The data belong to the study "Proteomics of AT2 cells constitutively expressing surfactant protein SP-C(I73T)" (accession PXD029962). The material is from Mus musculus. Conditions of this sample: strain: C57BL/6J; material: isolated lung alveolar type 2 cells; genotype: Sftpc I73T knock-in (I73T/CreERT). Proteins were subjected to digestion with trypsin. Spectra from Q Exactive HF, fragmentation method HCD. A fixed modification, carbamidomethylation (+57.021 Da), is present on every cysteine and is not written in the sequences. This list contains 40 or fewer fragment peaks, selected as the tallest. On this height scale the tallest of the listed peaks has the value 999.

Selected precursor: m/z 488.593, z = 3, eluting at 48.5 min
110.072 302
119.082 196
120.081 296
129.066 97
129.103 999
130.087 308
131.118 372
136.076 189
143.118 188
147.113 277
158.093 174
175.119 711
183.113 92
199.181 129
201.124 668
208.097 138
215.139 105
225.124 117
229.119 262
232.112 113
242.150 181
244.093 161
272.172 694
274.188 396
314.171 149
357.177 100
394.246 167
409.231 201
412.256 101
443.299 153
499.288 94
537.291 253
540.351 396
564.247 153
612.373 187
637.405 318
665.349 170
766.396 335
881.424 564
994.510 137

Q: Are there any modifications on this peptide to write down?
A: None to report.

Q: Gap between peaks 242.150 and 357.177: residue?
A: Observed difference: 115.027. Matching residue: aspartate (D). Residue mass: 115.027.

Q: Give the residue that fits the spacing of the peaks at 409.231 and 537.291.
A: For a gap of 128.060, the match is glutamine (Q), with residue mass 128.059.

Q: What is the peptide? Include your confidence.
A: LQDLLDTQQHPR
Posterior probability: 99%

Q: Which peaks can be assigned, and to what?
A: immonium H at 110.072 | y1-NH3 at 158.093 | y1 at 175.119 | b2-NH3 at 225.124 | b2 at 242.150 | y2 at 272.172 | b3 at 357.177 | y3 at 409.231 | y4 at 537.291 | y5 at 665.349 | y6 at 766.396 | y7 at 881.424 | y8 at 994.510

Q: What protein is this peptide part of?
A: Uncharacterized protein (C030048H21Rik, Q8BT39), residues 60 to 71; it is shared, with other genes numbering 1.

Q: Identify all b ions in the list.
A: b2 and b3.

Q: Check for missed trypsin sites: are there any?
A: None were missed.

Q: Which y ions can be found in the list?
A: y1, y2, y3, y4, y5, y6, y7 and y8.